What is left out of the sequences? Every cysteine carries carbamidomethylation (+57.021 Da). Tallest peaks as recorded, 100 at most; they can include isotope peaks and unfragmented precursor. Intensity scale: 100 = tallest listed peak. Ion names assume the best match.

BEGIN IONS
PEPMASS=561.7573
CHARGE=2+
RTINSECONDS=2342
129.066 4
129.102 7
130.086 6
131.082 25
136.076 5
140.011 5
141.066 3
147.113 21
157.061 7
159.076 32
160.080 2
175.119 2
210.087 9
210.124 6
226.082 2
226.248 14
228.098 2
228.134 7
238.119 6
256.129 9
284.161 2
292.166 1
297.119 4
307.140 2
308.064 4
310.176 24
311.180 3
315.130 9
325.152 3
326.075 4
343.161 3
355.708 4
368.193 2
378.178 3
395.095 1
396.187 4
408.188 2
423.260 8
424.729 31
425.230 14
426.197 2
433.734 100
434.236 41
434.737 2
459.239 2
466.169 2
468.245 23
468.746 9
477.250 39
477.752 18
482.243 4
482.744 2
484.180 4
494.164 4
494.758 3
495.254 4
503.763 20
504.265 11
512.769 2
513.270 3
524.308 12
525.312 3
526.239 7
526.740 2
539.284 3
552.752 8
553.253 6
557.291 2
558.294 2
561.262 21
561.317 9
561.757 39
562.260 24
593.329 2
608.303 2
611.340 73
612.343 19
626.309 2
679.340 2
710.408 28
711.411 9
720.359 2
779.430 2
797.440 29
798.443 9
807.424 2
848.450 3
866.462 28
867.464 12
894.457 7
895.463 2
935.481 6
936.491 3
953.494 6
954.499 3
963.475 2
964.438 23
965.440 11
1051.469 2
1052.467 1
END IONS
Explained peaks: y1 (147.113), y2 (310.176), y3 (423.260), y4 (524.308), y5 (611.340), y6 (710.408), y6²⁺ (355.708), y7 (797.440), y8 (964.438), y9 (1051.469), y9²⁺ (526.239), b2 (159.076), b3 (326.075), y1-H2O (129.102), y1-NH3 (130.086), y2-H2O (292.166), y5-H2O (593.329), y7-H2O (779.430), y8-H3PO4 (866.462), y8-H3PO4²⁺ (433.734), y9-H3PO4 (953.494), y9-H3PO4²⁺ (477.250), b2-H2O (141.066), b3-H3PO4 (228.098), b3-H2O (308.064), b4-H3PO4 (315.130), b4-H2O (395.095), b5-H2O (494.164), a2 (131.082), precursor-H3PO4²⁺ (512.769), precursor-H2O²⁺ (552.752), precursor²⁺ (561.757), Imm-Y (136.076), b2 M+1 (160.080), y2 M+1 (311.180), y8-H3PO4²⁺ M+1 (434.236), y8-H3PO4²⁺ M+2 (434.737), y9-H3PO4²⁺ M+1 (477.752), y4 M+1 (525.312), y9²⁺ M+1 (526.740), precursor-H2O²⁺ M+1 (553.253), precursor²⁺ M+1 (562.260), y5 M+1 (612.343), y6 M+1 (711.411), y7 M+1 (798.443), y8-H3PO4 M+1 (867.464), y9-H3PO4 M+1 (954.499), y8 M+1 (965.440), y9 M+1 (1052.467)
Possible peptides: {"ASS(ph)SVSTLYK": "99%"}
PTMs: phosphorylation on S3; Elemental formula: C45H76N11O20P; Theoretical neutral mass: 1121.5006 Da; Intensity explained: 71%; Cleavages seen: 9 of 9; Order taken from the database: none

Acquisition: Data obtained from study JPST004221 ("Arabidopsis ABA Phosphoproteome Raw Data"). Taxon: Arabidopsis thaliana. Sample details: strain: Col-0; genotype: wild type; material: shoot; treatment: abscisic acid (ABA); dose: 50 µM; time: 90 min; extract: phosphopeptide enrichment (HAMMOC). The sample was digested using trypsin. MS/MS on Q Exactive, fragmentation by HCD.